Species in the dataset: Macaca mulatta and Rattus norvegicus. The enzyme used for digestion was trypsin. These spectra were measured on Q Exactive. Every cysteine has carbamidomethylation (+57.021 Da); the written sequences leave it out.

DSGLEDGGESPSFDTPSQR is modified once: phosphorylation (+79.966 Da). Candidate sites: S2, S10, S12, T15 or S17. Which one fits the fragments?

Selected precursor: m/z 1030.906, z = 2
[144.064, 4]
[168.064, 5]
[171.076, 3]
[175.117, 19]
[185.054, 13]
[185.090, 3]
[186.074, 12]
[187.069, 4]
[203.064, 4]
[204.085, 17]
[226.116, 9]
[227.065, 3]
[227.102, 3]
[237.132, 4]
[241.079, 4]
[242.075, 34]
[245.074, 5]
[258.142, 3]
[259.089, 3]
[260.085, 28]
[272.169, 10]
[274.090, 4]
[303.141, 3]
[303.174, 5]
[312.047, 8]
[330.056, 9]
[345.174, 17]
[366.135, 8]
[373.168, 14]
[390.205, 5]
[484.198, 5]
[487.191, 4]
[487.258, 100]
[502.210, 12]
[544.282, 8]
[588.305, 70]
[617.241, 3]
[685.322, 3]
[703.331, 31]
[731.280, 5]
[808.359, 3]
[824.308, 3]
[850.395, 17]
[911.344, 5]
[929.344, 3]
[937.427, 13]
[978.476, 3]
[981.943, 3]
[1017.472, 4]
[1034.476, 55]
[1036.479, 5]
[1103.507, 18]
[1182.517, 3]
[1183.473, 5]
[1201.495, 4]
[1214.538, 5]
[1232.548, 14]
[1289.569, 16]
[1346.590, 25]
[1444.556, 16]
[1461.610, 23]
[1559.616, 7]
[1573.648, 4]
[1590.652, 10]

The modification must be on S10, not on S12, to fit y8 at 937.427 and y9 at 1034.476. Modification at S10 explains y5 at 588.305, y6 at 703.331 and y9 at 1034.476; modification at T15 does not. The ion evidence from y4 at 487.258, y5 at 588.305 and y9 at 1034.476 matches a modified S10 and not a modification on S17. DSGLEDGGES[Phospho]PSFDTPSQR, with S10 as the site.

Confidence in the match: 99%
Peak annotations: 175.117 = y1, 185.054 = b2-H2O, 185.090 = int(PS), 187.069 = int(GE), 203.064 = b2, 227.065 = int(ED-H2O), 242.075 = b3-H2O, 245.074 = int(ED), 258.142 = int(SGL), 260.085 = b3, 303.174 = y2, 345.174 = a4, 373.168 = b4, 390.205 = y3, 484.198 = b5-H2O, 487.258 = y4, 502.210 = b5, 588.305 = y5, 617.241 = b6, 685.322 = y6-H2O, 703.331 = y6, 731.280 = b8, 850.395 = y7, 929.344 = b10-H3PO4, 937.427 = y8, 1034.476 = y9, 1103.507 = y10-H3PO4, 1183.473 = y10-H2O, 1232.548 = y11-H3PO4, 1289.569 = y12-H3PO4, 1346.590 = y13-H3PO4, 1444.556 = y13, 1461.610 = y14-H3PO4, 1590.652 = y15-H3PO4